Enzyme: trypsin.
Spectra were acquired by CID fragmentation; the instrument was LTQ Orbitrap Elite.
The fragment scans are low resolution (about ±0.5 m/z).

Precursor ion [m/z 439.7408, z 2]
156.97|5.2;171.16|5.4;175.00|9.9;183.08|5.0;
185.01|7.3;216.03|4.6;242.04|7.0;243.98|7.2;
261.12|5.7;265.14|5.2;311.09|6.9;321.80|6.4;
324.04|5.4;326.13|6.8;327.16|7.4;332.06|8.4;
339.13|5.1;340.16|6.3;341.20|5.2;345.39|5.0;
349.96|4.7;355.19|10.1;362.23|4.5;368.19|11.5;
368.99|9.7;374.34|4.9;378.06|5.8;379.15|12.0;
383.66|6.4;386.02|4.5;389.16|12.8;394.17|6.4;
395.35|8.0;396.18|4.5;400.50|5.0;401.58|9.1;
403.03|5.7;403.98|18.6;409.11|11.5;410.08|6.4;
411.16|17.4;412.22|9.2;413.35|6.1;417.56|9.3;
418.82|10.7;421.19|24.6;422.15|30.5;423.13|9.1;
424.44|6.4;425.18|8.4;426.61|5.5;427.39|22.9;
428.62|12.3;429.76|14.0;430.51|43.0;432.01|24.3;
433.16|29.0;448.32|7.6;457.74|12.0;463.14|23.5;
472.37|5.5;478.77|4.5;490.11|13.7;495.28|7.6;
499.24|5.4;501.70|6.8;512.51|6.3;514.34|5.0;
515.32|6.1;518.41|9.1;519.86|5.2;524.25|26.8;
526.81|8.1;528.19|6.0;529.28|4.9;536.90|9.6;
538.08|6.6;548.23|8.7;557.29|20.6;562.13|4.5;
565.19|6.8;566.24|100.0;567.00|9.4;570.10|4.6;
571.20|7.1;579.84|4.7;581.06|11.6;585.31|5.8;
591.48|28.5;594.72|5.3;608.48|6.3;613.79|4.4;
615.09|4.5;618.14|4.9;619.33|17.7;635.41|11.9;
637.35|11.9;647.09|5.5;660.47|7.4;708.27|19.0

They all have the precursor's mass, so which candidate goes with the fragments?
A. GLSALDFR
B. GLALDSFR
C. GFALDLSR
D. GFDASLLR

The peptide is GLALDSFR (B). b and y ions matched in the spectrum: 7 for A, 11 for B, 4 for C and 4 for D.

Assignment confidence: very high
Fragment annotation:
430.51: prec-H2O++
524.25: y4+
557.29: b6+
708.27: y6+
619.33: y5-H2O+
637.35: y5+
409.11: y3+
355.19: b4+
175.00: y1+
171.16: b2+